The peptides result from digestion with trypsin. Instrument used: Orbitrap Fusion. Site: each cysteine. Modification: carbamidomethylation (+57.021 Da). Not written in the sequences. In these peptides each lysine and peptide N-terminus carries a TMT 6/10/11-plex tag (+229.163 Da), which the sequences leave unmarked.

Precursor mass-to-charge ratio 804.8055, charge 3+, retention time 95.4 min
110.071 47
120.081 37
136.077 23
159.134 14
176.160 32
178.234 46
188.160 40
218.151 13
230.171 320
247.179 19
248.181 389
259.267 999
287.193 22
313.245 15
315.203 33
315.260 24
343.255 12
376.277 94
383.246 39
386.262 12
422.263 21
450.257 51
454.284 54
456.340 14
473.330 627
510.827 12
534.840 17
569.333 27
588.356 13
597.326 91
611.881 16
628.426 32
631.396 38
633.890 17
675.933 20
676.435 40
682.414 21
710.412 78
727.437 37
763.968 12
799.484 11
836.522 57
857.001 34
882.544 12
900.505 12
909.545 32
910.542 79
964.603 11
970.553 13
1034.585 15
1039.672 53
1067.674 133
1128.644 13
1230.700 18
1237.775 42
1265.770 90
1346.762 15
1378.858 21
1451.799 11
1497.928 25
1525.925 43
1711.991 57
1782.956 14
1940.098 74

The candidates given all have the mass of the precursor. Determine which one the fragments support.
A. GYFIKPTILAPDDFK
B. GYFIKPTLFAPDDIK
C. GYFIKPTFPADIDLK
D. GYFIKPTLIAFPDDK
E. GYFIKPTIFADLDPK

Option E, GYFIKPTIFADLDPK.

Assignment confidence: highly likely, 90%
Peaks accounted for: 376.277 = y1, 473.330 = y2, 588.356 = y3, 1034.585 = y7, 287.193 = b1, 450.257 = b2, 597.326 = b3, 710.412 = b4, 1067.674 = b5, 1265.770 = b7, 1378.858 = b8, 1525.925 = b9, 1711.991 = b11, 1940.098 = b13, 970.553 = b13^2+, 1230.700 = y9-H2O, 422.263 = a2, 569.333 = a3, 682.414 = a4, 1039.672 = a5, 1237.775 = a7, 1497.928 = a9, 120.081 = imm(F), 136.077 = imm(Y), 230.171 = cleaved tag